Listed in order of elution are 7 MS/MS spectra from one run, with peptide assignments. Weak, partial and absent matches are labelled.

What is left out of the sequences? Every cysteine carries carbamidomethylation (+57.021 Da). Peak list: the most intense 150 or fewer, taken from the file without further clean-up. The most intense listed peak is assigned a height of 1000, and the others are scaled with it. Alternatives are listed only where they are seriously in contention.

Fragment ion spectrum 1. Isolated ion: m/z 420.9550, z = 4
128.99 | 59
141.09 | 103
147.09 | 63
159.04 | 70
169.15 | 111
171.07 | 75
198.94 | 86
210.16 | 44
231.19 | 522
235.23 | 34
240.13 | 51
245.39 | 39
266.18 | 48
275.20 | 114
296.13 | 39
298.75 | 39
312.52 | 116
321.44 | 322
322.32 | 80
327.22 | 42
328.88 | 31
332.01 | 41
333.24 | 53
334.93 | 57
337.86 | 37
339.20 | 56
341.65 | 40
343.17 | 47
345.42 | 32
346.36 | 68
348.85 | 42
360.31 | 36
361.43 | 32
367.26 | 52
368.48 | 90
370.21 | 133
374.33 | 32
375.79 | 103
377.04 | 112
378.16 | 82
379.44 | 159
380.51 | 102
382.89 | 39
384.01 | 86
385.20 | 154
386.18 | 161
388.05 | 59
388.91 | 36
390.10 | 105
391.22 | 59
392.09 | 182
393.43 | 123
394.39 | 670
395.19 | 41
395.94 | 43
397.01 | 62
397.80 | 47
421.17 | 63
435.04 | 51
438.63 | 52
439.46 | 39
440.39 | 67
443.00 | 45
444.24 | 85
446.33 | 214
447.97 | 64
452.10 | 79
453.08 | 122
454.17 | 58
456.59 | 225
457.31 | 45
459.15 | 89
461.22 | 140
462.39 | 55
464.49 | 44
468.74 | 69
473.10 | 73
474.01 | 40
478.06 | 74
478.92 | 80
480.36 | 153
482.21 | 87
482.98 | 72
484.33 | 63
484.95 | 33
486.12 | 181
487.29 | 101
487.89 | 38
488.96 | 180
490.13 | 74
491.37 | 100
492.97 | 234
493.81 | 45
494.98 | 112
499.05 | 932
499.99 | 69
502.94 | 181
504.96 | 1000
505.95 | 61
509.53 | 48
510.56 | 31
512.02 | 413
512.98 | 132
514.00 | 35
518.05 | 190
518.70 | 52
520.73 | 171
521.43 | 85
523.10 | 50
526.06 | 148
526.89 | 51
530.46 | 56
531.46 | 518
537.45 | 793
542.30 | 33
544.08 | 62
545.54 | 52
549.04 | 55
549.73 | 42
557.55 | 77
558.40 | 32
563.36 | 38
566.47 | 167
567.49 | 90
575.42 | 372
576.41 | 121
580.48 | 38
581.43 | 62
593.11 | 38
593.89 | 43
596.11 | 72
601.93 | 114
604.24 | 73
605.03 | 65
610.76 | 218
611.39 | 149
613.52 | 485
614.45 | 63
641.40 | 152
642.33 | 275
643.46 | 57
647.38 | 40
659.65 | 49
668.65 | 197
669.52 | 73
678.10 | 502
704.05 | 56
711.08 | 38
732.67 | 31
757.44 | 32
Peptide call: APGTEGQQHQAN(+0.98)GEKK
Certainty: high, 85%
Runners-up: none close
Modified residues: deamidation on N12
Formula: C68H109N23O27
Bonds covered: 10 of 15
Order taken from the database: G3-T4, G6-Q7, H9-Q10, A11-N12, G13-E14
Fragment matches: y1 +K 147.09; y2 +K 275.20; y4 +GE 461.22; y4^2 231.19; y6 +AN(+0.98) 647.38; y9^2 +QHQ 520.73; y11^2 +GQ 613.52; y12^2 +E 678.10; y14^3 +GT 504.96; y15^3 +P 537.45; b2 +AP 169.15; b4 +GT 327.22; b7 +EGQ 641.40; b8^2 +Q 385.20; b10^2 +HQ 518.05; b12^2 +AN(+0.98) 610.76; a2 141.09; y4 isotope 462.39

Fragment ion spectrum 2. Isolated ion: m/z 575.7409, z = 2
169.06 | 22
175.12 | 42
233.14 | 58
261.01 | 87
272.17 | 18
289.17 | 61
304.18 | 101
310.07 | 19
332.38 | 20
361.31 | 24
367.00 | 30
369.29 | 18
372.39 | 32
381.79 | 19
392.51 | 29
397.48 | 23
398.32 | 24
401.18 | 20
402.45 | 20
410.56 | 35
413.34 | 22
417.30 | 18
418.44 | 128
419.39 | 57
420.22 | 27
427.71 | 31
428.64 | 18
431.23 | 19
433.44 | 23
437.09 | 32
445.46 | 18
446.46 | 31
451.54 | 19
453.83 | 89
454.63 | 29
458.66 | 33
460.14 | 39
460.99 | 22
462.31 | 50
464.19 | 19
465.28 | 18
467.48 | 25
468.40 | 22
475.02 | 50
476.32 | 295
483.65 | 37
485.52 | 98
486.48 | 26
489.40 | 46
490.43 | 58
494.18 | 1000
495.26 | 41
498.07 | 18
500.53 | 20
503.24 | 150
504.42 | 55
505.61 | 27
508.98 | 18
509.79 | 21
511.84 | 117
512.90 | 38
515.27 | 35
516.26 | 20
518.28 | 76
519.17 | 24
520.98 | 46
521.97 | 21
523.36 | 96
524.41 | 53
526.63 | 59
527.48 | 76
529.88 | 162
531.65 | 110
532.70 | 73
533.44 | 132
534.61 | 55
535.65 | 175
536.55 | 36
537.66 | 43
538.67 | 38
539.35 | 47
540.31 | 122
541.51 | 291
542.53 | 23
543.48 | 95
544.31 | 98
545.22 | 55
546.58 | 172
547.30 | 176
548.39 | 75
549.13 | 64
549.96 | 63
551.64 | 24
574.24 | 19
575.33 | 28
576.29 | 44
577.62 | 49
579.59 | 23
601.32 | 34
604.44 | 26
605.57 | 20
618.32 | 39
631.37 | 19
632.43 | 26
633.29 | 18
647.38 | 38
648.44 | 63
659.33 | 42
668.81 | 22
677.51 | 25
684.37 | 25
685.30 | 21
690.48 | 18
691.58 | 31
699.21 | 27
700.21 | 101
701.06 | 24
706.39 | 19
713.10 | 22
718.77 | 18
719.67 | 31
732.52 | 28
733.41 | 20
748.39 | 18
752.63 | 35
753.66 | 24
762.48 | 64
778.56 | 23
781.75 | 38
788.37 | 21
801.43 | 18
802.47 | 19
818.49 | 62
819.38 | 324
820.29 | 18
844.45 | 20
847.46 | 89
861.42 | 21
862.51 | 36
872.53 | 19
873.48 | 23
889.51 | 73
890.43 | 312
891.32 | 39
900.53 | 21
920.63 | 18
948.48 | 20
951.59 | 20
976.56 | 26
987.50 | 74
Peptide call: YPAGNN(+0.98)DNER
Certainty: high, 85%
Runners-up: YPAGN(+0.98)NDNER [very low, 10%]
These differ only in where the modification sits.
Modified residues: deamidation on N6
Formula: C46H67N15O20
Bonds covered: 8 of 9
Order taken from the database: G4-N5
Fragment matches for the leading candidate: y1 +R 175.12; y3 +NE 418.44; y4 +D 533.44; y7 +GNN(+0.98) 819.38; y8 +A 890.43; y9 +P 987.50; y9^2 494.18; b2 +YP 261.01; b5 +AGN 503.24; b6 +N(+0.98) 618.32; b8 +DN 847.46; b9 +E 976.56; b6-17 601.32; y2 or a3 304.18; b5 isotope 504.42; y4 isotope 534.61; y7 isotope 820.29; y8 isotope 891.32

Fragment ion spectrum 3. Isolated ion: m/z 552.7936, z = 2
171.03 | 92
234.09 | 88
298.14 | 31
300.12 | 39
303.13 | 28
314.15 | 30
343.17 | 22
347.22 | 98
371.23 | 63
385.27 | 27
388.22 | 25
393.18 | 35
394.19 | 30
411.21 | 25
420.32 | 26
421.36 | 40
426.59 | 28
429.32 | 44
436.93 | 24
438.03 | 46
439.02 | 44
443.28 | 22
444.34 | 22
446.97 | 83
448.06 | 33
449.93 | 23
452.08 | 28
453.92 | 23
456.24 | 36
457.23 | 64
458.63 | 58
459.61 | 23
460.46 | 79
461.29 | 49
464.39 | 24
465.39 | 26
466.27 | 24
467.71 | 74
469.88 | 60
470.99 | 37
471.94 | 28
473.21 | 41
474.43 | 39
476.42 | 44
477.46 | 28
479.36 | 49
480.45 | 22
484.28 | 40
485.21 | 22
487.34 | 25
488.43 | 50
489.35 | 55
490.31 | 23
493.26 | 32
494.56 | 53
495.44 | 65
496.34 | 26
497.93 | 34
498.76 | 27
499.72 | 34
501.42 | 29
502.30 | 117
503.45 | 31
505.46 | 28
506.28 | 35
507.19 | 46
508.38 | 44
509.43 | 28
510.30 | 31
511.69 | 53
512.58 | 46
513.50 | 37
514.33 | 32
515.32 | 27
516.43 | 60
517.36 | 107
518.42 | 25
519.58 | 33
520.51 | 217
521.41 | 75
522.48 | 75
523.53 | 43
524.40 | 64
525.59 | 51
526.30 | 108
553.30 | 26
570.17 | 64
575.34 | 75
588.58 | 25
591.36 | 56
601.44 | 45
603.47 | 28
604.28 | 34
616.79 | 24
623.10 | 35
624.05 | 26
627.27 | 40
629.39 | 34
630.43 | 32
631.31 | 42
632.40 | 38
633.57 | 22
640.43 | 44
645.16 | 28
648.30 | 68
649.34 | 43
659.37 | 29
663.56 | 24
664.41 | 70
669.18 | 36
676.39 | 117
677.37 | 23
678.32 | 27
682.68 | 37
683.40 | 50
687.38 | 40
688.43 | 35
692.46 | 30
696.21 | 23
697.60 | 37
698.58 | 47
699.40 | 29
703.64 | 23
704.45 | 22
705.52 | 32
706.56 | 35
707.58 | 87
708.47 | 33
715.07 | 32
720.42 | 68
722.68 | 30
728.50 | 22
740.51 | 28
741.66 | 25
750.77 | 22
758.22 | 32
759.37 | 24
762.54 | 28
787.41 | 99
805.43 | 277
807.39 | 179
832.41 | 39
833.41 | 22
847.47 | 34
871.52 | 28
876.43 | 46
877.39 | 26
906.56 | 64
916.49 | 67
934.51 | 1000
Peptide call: AVET(+27.99)TDIISK
Certainty: high, 90%
Runners-up: none close
Modified residues: formylation on T4
Formula: C47H81N11O19
Bonds covered: 7 of 9
Order taken from the database: D6-I7, S9-K10
Fragment matches: y2 +SK 234.09; y3 +I 347.22; y5 +DI 575.34; y6 +T 676.39; y7 +T(+27.99) 805.43; y8 +E 934.51; y9^2 +V 517.36; b2 +AV 171.03; b3 +E 300.12; b8 871.52; y7-18 787.41; y8-18 916.49; b4-18 411.21; b6-18 627.27; a5 502.30; y6 isotope 677.37

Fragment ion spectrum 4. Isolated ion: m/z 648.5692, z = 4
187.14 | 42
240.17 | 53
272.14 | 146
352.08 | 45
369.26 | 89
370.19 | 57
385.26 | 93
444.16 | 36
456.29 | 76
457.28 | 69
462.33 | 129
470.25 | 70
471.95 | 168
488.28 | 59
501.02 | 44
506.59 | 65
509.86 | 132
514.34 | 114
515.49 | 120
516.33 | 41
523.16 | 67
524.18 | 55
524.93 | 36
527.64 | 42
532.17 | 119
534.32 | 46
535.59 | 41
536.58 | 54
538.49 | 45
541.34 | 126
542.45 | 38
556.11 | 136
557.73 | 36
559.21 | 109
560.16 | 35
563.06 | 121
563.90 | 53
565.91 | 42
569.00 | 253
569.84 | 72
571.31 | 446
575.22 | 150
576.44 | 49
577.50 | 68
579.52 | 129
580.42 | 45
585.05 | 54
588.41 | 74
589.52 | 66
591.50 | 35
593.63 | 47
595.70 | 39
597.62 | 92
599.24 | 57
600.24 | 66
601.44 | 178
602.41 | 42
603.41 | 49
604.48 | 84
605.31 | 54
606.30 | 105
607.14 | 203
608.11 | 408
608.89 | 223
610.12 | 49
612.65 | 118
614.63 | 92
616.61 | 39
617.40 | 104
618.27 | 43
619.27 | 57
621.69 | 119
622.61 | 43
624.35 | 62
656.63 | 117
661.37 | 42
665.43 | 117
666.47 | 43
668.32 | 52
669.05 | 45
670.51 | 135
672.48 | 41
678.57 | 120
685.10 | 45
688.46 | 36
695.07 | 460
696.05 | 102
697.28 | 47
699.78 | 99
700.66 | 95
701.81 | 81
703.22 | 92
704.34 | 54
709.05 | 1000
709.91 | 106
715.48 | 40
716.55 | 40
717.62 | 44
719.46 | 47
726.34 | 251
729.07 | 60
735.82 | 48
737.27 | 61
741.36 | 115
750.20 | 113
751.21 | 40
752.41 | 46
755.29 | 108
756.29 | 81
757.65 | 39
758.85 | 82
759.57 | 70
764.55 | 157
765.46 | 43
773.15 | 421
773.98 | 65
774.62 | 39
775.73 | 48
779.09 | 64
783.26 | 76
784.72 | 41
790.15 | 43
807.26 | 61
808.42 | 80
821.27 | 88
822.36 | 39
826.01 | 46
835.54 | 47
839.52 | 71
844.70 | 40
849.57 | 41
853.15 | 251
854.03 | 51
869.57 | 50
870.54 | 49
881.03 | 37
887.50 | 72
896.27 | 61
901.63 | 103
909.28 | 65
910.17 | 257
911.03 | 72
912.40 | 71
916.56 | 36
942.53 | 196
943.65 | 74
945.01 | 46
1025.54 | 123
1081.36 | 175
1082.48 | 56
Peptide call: EKETATLNCQSS(+27.99)GSKPAAQLTWR
Certainty: low, 50%
Runners-up: EKETATLNCQSSGS(+27.99)KPAAQLTWR [very low, 20%]; EKETATLNCQS(+27.99)SGSKPAAQLTWR [very low, 10%]
These differ only in where the modification sits.
Fragment matches for the leading candidate: y3 +TWR 462.33; y4 +L 575.22; y5 +Q 703.22; y8 +PAA 942.53; y8^2 471.95; y11^2 +GSK 608.11; y12^2 +S(+27.99) 665.43; y13^2 +S 709.05; y14^2 +Q 773.15; y15^2 +C 853.15; y16^2 +N 910.17; y18^3 +TL 678.57; b4 488.28; b5 +A 559.21; b8 +TLN 887.50; b7-18 755.29; y10^2 or b10-18^2 579.52; b5 isotope 560.16; y5 isotope 704.34; y8 isotope 943.65

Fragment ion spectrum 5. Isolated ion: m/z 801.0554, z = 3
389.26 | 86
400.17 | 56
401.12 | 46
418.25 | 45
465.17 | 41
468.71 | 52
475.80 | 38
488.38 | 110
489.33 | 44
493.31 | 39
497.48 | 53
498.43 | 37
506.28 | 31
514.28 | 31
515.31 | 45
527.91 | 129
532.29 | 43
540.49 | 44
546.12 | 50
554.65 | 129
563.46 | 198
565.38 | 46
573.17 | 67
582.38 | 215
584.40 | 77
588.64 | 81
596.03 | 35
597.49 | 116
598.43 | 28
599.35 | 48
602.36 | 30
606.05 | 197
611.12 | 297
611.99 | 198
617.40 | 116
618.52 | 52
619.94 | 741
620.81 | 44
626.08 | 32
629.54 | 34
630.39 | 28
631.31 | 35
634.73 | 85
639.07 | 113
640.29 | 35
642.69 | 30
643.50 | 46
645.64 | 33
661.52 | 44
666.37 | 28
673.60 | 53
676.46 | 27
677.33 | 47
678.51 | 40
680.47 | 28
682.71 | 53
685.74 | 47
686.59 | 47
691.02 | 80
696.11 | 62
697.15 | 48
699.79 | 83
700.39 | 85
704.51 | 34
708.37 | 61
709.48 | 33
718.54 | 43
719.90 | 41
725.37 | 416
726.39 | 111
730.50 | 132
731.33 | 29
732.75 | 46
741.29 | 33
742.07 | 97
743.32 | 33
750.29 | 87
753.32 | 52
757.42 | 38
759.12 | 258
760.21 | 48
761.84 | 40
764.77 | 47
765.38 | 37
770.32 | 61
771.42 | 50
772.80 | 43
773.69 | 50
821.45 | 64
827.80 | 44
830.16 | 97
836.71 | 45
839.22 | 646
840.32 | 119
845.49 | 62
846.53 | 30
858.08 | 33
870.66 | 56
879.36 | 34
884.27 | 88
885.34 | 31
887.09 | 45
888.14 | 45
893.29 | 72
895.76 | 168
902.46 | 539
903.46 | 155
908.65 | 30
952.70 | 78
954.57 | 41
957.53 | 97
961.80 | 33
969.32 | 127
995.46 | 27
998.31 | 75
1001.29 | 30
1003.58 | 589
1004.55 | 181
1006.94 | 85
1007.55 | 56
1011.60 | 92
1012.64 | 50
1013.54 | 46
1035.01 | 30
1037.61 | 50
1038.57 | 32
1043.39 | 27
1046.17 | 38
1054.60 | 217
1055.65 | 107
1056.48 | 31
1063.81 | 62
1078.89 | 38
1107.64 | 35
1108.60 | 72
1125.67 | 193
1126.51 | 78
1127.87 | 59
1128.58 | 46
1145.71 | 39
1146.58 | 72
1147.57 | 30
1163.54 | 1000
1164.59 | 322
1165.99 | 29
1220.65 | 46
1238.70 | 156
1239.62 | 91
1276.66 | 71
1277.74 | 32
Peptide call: AHQQFINN(+0.98)GNICTGDLEVIEK
Certainty: moderate, 70%
Runners-up: AHQQFIN(+0.98)NGNICTGDLEVIEK [very low, 20%]
These differ only in where the modification sits.
Fragment matches for the leading candidate: y3 +IEK 389.26; y4 +V 488.38; y5 +E 617.40; y6 +L 730.50; y7 +D 845.49; y8 +G 902.46; y9 +T 1003.58; y10 +C 1163.54; y10^2 582.38; y11 +I 1276.66; y11^2 639.07; y15^2 839.22; y16^2 +I 895.76; y17^2 +F 969.32; b4 465.17; b6 +FI 725.37; b9 +NN(+0.98)G 1011.60; b10 +N 1125.67; b10^2 563.46; b11 +I 1238.70; b11^2 619.94; b12^2 +C 699.79; b13^2 +T 750.29; b17^2 957.53; b18^2 +V 1006.94; b12-18^2 691.02; b19-18^2 1054.60; y4 isotope 489.33; y5 isotope 618.52; b6 isotope 726.39; y6 isotope 731.33; y7 isotope 846.53; y8 isotope 903.46; y9 isotope 1004.55; b9 isotope 1012.64; b10 isotope 1126.51; y10 isotope 1164.59; b11 isotope 1239.62; y11 isotope 1277.74

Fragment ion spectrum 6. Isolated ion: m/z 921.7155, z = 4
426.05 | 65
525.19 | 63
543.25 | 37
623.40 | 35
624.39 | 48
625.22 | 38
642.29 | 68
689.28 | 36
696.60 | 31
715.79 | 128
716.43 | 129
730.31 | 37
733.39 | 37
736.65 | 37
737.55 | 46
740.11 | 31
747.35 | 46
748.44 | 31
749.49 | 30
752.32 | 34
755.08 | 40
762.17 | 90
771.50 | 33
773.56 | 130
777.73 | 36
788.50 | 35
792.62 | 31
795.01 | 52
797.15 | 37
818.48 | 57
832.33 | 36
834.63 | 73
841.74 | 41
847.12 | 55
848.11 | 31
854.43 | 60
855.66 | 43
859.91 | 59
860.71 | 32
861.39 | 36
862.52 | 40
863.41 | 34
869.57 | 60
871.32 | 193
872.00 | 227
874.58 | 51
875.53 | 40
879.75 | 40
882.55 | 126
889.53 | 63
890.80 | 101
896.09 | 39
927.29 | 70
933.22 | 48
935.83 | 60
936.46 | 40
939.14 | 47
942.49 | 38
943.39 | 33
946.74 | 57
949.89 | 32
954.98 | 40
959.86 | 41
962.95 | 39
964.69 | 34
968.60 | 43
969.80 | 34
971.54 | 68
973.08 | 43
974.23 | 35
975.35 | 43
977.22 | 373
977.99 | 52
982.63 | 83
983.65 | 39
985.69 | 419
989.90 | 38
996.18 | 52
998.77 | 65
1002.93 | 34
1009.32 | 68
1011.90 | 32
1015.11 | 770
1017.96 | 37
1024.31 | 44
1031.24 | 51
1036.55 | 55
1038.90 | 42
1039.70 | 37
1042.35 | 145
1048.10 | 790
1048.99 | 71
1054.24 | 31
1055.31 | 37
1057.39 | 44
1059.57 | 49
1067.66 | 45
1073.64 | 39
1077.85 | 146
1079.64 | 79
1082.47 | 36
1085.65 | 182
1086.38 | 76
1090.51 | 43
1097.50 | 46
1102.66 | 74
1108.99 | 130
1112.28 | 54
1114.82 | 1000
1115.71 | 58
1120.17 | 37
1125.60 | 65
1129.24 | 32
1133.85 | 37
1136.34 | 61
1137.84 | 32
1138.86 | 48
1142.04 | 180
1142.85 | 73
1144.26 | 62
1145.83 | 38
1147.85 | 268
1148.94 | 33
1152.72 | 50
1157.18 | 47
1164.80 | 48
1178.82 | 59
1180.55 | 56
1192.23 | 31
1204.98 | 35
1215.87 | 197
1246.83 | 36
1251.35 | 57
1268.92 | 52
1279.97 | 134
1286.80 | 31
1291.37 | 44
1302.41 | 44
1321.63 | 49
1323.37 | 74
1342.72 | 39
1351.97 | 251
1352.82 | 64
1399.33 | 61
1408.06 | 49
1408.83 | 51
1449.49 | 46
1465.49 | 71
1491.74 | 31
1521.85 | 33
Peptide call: DGAVSLVINLGSGAFEAIVEPVN(+0.98)GKFNDNAWHDVK
Certainty: high, 85%
Runners-up: DGAVSLVINLGSGAFEAIVEPVNGKFN(+0.98)DNAWHDVK [very low, 10%]
These differ only in where the modification sits.
Modified residues: deamidation on N23
Formula: C165H251N43O53
Bonds covered: 16 of 34
Order taken from the database: D1-V4, N9-L10, G13-A14, V19-E20, P21-V22, G24-K35
Fragment matches for the leading candidate: y12^2 715.79; y13^2 +N(+0.98) 773.56; y15^2 +PV 871.32; y17^2 +VE 985.69; y18^2 +I 1042.35; y19^2 +A 1077.85; y20^2 +E 1142.04; y20^3 762.17; y21^2 +F 1215.87; y23^2 +GA 1279.97; y24^3 +S 882.55; y25^2 +G 1351.97; y27^3 +NL 977.22; y28^3 +I 1015.11; y29^3 +V 1048.10; y30^3 +L 1085.65; y31^3 +S 1114.82; b6 543.25; b7 +V 642.29; b10 +INL 982.63; b10 isotope 983.65

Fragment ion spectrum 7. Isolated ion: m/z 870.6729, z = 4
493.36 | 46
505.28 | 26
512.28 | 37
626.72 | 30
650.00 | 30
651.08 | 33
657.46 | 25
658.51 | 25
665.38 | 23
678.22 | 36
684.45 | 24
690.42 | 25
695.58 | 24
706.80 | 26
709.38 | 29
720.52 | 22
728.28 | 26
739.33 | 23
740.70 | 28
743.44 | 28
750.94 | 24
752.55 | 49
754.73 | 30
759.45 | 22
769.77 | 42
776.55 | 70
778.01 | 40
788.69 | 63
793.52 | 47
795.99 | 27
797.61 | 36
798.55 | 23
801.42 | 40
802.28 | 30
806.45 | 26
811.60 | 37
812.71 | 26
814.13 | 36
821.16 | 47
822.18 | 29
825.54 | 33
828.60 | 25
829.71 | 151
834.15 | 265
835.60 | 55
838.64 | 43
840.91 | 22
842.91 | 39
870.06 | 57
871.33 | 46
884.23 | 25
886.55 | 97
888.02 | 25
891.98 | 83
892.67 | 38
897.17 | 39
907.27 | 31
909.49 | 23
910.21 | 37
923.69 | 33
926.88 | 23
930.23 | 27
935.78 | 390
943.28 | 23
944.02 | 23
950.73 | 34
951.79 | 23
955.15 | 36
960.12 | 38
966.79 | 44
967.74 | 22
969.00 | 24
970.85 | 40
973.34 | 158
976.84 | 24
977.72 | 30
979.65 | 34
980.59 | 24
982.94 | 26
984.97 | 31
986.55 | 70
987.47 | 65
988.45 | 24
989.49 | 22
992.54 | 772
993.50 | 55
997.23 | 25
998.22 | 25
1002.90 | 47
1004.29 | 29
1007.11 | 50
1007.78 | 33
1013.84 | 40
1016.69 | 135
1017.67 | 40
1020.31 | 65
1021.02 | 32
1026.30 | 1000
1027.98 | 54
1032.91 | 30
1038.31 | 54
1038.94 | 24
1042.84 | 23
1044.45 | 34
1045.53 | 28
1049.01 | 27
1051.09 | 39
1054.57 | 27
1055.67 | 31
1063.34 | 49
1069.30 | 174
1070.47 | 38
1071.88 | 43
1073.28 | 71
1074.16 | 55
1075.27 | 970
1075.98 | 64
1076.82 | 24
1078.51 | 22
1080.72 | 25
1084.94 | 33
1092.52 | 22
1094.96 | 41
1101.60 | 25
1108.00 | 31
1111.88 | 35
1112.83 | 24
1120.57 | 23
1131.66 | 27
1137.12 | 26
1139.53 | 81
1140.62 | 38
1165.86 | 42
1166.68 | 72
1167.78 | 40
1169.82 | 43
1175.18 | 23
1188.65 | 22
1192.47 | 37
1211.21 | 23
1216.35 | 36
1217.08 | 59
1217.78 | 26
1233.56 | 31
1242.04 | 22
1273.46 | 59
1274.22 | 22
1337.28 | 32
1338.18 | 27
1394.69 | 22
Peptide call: AGQFTGLMQLTWLYLDHN(+0.98)HICSVQGDAFQK
Certainty: low, 60%
Runners-up: AGQFTGLMQLTWLYLDHNHICSVQGDAFQK at M+1 [very low, 20%]
A deamidated peptide is hard to tell from a heavier isotope of the unmodified one.
Fragment matches for the leading candidate: y4 493.36; y6 +GD 665.38; y10 1139.53; y17^2 1016.69; y25^3 992.54; y26^3 +T 1026.30; y27^3 +F 1075.27; b5 505.28; y22-17^3 or y22-18^3 886.55; y16^2 or y23^3 935.78; b28^3 or y27-18^3 1069.30; y10 isotope 1140.62

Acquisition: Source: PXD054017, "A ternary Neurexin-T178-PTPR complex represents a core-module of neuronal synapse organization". The study covers Mus musculus and Rattus norvegicus. Conditions of this sample: material: brain membrane fraction; treatment: affinity purification with anti-NRX1-3; method: Orbitrap Elite, CID top10. Protease for the digest: trypsin. Acquired with CID fragmentation. Fragments were measured at unit resolution, so match them within 0.5 m/z.